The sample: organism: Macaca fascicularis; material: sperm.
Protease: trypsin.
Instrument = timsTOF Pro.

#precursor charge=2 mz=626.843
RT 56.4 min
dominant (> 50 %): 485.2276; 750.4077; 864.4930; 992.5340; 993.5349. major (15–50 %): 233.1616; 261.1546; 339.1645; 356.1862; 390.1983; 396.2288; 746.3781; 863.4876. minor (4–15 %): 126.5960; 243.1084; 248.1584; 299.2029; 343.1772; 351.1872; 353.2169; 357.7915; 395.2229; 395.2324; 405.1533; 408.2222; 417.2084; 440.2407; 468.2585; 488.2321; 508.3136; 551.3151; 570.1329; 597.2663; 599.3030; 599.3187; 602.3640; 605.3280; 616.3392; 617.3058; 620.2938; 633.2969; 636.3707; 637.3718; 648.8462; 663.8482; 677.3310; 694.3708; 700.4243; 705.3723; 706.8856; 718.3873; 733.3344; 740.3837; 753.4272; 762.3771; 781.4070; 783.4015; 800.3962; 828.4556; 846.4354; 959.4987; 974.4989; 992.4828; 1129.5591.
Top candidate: FIEINQIFTK (99%)
PTMs: none
Explained intensity: 32%
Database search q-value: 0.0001
Observed mass: 1251.671 Da
Specificity: one end was not made by the enzyme
Identified fragments:
y8	992.53
y6	750.41
int. EINQ	485.23
y7	863.49
b3	390.20
b2	261.15
a2	233.16
b5-H2O	599.32
y5	636.37
y3	395.23
y2	248.16
y4	508.31